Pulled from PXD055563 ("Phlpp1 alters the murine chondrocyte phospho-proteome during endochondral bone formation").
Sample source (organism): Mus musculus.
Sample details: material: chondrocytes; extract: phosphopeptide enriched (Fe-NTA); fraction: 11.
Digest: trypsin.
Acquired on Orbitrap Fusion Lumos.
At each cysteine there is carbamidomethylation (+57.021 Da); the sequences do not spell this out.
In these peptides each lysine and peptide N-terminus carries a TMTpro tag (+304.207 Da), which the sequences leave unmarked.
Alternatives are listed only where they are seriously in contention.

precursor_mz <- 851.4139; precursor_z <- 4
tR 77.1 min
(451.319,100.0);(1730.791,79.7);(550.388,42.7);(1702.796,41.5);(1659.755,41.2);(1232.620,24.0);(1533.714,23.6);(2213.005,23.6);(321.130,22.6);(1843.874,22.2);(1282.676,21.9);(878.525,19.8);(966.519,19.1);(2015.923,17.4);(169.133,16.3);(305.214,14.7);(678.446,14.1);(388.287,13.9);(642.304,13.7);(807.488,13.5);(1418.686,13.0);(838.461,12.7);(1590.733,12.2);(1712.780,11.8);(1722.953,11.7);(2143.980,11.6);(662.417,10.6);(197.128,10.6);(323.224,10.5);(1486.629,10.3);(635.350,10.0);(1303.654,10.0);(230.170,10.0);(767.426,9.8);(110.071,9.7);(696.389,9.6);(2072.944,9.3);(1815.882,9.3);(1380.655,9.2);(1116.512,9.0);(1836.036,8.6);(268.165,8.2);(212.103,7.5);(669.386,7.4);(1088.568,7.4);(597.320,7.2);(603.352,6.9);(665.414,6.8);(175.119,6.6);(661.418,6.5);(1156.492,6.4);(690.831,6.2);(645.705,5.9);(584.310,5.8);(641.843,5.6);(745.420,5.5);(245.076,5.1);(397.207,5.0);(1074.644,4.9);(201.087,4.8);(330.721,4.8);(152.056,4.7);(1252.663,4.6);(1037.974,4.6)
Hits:
#1 YEVAAQHEADDGS(+79.97)ALGDGASPVAEQVK, probability 0.60
#2 YEVAAQHEADDGSALGDGAS(+79.97)PVAEQVK, probability 0.40
Protein: Y+L amino acid transporter 1 (Slc7a7, Q9Z1K8); Position in protein: 7-33; Protein's organism: Mus musculus
Assignments, assuming the first:
y1: 451.319
b14-H3PO4: 1730.791
y2: 550.388
b13-H3PO4: 1659.755
b8: 1232.620
b11: 1533.714
b15-H3PO4: 1843.874
y5: 878.525
b6: 966.519
b17-H3PO4: 2015.923
int. PV-CO: 169.133
cleaved tag: 305.214
y3: 678.446
y4: 807.488
b10: 1418.686
b5: 838.461
b12: 1590.733
b19-H3PO4: 2143.980
int. PV: 197.128
b9: 1303.654
b4: 767.426
imm(H): 110.071
b3: 696.389
b18-H3PO4: 2072.944
int. PVA: 268.165
b2: 597.320
y3-NH3: 661.418
b20-NH3 2+: 1156.492
int. PVAE: 397.207
y7: 1074.644
int. EA: 201.087